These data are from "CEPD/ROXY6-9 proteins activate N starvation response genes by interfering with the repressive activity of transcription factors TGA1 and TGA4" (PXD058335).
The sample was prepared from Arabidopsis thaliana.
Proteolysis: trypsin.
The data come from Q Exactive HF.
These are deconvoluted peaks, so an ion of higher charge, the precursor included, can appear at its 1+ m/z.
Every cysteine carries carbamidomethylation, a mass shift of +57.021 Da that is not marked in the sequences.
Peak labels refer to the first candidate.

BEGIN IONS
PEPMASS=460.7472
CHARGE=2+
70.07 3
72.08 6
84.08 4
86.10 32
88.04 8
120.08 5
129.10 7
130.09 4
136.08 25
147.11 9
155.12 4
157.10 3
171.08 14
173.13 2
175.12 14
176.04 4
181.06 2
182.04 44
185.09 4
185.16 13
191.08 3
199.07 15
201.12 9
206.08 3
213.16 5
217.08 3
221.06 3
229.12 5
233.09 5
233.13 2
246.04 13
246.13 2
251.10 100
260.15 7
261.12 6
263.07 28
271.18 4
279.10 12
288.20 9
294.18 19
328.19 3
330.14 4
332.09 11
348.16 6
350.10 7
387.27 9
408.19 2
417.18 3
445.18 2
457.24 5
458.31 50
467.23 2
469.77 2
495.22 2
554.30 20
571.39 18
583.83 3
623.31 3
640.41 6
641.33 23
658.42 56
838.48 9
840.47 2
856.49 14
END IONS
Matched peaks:
| m/z | ion |
|---|---|
| 175.12 | y1 |
| 288.20 | y2 |
| 387.27 | y3 |
| 458.31 | y4 |
| 571.39 | y5 |
| 658.42 | y6 |
| 263.07 | b2 |
| 350.10 | b3 |
| 271.18 | y2-17 |
| 640.41 | y6-18 |
| 199.07 | b2-64 |
| 332.09 | b3-18 |
| 445.18 | b4-18 |
| 88.04 | a1 |
| 348.16 | internal-M[+15.9949]SI |
| 72.08 | immonium V |
| 86.10 | immonium L/I |
Leading candidate: DM[+15.9949]SIAVLR - 99%
Mods: oxidation on M2; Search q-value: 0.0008; Measured neutral mass: 919.480 Da; Residues the ladder does not order: D1-M2